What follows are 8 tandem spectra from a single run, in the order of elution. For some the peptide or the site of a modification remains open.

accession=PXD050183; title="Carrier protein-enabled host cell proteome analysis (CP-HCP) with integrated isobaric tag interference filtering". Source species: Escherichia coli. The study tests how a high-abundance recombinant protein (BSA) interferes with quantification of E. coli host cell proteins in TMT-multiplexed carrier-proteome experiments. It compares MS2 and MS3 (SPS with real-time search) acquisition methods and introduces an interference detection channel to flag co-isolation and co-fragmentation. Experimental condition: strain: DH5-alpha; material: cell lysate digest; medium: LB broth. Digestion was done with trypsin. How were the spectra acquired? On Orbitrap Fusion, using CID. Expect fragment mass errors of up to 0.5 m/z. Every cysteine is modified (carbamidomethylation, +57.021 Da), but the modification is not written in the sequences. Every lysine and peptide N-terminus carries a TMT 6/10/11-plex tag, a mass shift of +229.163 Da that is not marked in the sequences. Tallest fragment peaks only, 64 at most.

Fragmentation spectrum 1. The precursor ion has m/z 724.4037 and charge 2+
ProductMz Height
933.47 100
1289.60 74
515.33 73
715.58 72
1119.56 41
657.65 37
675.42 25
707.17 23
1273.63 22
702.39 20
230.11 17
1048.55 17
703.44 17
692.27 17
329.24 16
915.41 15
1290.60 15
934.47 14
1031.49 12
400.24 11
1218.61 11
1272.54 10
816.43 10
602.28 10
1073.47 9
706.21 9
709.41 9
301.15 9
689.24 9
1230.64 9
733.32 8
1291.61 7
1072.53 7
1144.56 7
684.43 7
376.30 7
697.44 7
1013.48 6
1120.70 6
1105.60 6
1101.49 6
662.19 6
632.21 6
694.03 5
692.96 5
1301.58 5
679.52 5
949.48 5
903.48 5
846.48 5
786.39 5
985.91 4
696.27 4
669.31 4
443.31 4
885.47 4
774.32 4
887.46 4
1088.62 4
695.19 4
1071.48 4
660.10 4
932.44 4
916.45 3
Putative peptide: VADSITSQLER (confidence 0.99)
Modified residues: only the fixed ones
Calculated mass: 1446.7881 Da
Matched intensity: 53%
Precursor neutral mass: 1446.793 Da
Peaks accounted for:
y5: 632.21
y6 +T: 733.32
y7 +I: 846.48
y8 +S: 933.47
y9 +D: 1048.55
y10 +A: 1119.56
b1 +V: 329.24
b2 +A: 400.24
b3 +D: 515.33
b4 +S: 602.28
b6 +IT: 816.43
b7 +S: 903.48
b8 +Q: 1031.49
b9 +L: 1144.56
b10 +E: 1273.63
y8-H2O: 915.41
y10-H2O: 1101.49
b5-H2O: 697.44
b7-H2O: 885.47
b8-H2O: 1013.48
a1: 301.15
precursor-H2O 2+: 715.58
y8 isotope: 934.47
y10 isotope: 1120.70

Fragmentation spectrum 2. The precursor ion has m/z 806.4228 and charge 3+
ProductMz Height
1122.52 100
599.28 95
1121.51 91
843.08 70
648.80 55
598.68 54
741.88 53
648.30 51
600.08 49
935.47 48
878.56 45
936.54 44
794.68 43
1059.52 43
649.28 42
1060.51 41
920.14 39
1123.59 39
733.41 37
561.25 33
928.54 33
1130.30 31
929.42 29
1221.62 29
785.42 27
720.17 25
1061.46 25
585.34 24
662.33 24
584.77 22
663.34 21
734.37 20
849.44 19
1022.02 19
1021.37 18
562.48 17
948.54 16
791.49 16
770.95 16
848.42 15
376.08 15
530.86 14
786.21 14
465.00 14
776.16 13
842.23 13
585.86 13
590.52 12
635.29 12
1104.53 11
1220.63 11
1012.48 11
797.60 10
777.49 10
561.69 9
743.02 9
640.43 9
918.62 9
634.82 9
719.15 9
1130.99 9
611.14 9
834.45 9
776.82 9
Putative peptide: LGTQANN[Deamidated]MHVWSDATGQK (confidence 0.45); or LGTQAN[Deamidated]NMHVWSDATGQK (confidence 0.25); or LGTQ[Deamidated]ANNMHVWSDATGQK (confidence 0.25)
Precursor neutral mass: 2416.247 Da
Peaks accounted for (top candidate):
y3 +GQK: 561.25
y4 +T: 662.33
y5 +A: 733.41
y6 +D: 848.42
y7 +S: 935.47
y8 +W: 1121.51
y9 +V: 1220.63
b9 2+: 599.28
b10 2+ +V: 648.80
b11 2+ +W: 741.88
b12 2+ +S: 785.42
b13 2+ +D: 843.08
b14 2+ +A: 878.56
b17 2+ +TGQ: 1021.37
y8-NH3: 1104.53
b16-H2O 2+: 948.54
b17-H2O 2+: 1012.48
y5 isotope: 734.37

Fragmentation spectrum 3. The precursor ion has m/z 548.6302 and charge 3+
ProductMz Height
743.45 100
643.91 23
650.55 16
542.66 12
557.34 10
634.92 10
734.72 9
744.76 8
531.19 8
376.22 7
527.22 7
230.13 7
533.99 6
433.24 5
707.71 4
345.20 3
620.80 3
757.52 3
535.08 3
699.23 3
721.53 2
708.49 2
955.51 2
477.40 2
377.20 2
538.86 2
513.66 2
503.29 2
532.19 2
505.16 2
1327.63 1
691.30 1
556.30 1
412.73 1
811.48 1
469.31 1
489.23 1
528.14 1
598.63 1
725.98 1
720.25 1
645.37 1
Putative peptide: no confident match
Precursor neutral mass: 1642.869 Da

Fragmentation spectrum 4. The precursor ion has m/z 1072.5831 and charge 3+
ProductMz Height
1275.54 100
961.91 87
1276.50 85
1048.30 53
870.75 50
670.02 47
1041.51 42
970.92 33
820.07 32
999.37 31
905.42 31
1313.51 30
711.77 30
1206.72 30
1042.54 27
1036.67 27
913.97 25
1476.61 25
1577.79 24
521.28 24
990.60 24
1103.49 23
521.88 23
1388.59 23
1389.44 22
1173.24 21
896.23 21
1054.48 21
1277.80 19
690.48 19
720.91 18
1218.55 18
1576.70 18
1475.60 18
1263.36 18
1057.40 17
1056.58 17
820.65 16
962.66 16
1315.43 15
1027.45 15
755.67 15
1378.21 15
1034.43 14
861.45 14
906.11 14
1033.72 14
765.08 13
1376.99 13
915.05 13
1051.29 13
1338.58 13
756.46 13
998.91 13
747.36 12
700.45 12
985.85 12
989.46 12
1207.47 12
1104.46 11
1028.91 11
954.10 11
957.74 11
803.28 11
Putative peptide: KLPEDTPVTAQTSIGDNGEIVESTVR isolated at M+1 (confidence 0.85)
Modified residues: only the fixed ones
Calculated mass: 3213.7134 Da
Matched intensity: 50%
Precursor neutral mass: 3214.727 Da (M+1 peak)
Peaks accounted for:
y6: 690.48
y7 +I: 803.28
y9 +GE: 989.46
y10 +N: 1103.49
y11 +D: 1218.55
y12 +G: 1275.54
y13 +I: 1388.59
y14 +S: 1475.60
y15 +T: 1576.70
b2 +KL: 700.45
b5 +PED: 1041.51
b5 2+: 521.28
b8 +TPV: 1338.58
b8 2+: 670.02
b11 2+ +TAQ: 820.07
b12 2+ +T: 870.75
b13 2+ +S: 913.97
b14 2+ +I: 970.92
b15 2+ +G: 999.37
b16 2+ +D: 1056.58
b19 2+ +NGE: 1206.72
b20 2+ +I: 1263.36
b5 isotope: 1042.54
y10 isotope: 1104.46
y12 isotope: 1276.50
y13 isotope: 1389.44

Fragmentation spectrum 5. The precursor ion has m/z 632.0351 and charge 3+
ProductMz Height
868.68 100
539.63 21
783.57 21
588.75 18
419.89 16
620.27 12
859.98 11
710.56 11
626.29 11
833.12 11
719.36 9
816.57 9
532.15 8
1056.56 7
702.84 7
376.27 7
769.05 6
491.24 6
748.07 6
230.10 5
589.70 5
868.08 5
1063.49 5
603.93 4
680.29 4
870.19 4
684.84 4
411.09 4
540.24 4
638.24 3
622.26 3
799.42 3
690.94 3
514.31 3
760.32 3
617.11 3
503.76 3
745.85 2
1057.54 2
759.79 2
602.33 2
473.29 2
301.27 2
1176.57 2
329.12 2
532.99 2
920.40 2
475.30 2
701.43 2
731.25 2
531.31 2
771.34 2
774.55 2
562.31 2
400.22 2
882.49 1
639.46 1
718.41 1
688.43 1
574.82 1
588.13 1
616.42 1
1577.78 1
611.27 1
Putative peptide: VANLGSLGDQVNVK with a sodium ion in place of a proton (+21.982 Da) (unlocalised) (confidence 0.90)
Precursor neutral mass: 1893.083 Da
Peaks accounted for:
y1 +K: 376.27
y5: 816.57
y11 2+: 690.94
y12 2+ +N: 748.07
y13 2+ +A: 783.57
b3 +VAN: 514.31
b9 2+: 539.63
b10 2+ +Q: 603.93
b12 2+ +VN: 710.56
a1: 301.27
precursor-H2O 3+: 626.29

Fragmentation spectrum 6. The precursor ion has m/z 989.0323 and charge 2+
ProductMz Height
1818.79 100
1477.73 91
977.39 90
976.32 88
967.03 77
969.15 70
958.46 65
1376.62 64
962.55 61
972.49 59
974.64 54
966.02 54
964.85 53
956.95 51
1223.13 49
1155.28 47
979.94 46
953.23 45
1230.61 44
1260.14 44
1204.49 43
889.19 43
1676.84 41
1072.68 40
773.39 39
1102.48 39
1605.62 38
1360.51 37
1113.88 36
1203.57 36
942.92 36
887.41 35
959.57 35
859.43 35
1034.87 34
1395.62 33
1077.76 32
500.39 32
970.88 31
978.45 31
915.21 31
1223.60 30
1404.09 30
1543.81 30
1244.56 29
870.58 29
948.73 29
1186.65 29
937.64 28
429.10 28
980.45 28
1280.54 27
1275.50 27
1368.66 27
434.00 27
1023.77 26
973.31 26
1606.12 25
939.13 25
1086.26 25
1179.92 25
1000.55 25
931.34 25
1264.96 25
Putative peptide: AAGATTANITQ[Deamidated]AIEQMR (confidence 0.85)
Modified residues: deamidation on Q11
Calculated mass: 1976.0200 Da
Matched intensity: 29%
Precursor neutral mass: 1976.050 Da
Peaks accounted for:
y3 +QMR: 434.00
y8: 977.39
y10 +NI: 1204.49
y11 +A: 1275.50
y12 +T: 1376.62
y13 +T: 1477.73
y15 +GA: 1605.62
y16 +A: 1676.84
b3 +AAG: 429.10
b4 +A: 500.39
b7 +TTA: 773.39
b8 +N: 887.41
b9 +I: 1000.55
b11 +TQ[Deamidated]: 1230.61
b14 +AIE: 1543.81
y10-H2O: 1186.65
precursor-H2O 2+: 979.94
y8 isotope: 978.45

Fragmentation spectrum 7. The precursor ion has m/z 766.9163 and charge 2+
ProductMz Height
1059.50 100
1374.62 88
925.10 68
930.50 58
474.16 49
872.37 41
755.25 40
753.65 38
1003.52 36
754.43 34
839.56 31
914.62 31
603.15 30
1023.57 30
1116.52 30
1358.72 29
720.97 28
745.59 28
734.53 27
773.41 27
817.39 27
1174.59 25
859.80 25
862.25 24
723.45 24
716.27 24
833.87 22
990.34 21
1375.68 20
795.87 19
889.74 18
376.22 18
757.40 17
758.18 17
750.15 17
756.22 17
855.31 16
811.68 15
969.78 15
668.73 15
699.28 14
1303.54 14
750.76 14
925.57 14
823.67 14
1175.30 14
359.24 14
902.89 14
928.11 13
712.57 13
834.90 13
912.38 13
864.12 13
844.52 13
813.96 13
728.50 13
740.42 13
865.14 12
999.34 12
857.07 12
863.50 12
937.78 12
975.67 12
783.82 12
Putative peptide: EDELGVMLLER (confidence 0.99)
Modified residues: only the fixed ones
Calculated mass: 1531.8119 Da
Matched intensity: 35%
Precursor neutral mass: 1531.818 Da
Peaks accounted for:
y7: 817.39
y8 +L: 930.50
y9 +E: 1059.50
y10 +D: 1174.59
b1 +E: 359.24
b2 +D: 474.16
b3 +E: 603.15
b4 +L: 716.27
b5 +G: 773.41
b6 +V: 872.37
b7 +M: 1003.52
b8 +L: 1116.52
b10 +LE: 1358.72
b5-H2O: 755.25
b5-H2O isotope: 756.22

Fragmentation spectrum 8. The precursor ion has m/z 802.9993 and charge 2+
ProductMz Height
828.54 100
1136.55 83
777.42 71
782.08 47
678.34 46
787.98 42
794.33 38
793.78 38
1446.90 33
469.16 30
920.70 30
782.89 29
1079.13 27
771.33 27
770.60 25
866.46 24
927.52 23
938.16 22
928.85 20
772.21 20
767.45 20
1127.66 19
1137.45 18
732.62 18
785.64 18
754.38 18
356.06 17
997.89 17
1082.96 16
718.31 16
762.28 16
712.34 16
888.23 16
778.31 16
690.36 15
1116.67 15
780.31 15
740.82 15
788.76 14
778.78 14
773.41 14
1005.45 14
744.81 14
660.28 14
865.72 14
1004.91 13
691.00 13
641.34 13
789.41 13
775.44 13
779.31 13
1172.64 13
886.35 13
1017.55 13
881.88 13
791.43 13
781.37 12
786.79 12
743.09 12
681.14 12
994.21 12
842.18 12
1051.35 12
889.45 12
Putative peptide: TFSIVPNALGK (confidence 0.30)
Precursor neutral mass: 1603.984 Da
Peaks accounted for:
y6: 828.54
y7 +V: 927.52
y9 +SI: 1127.66
b4: 678.34
b5 +V: 777.42
b9: 1172.64
b4-H2O: 660.28
precursor-H2O 2+: 794.33
b5 isotope: 778.31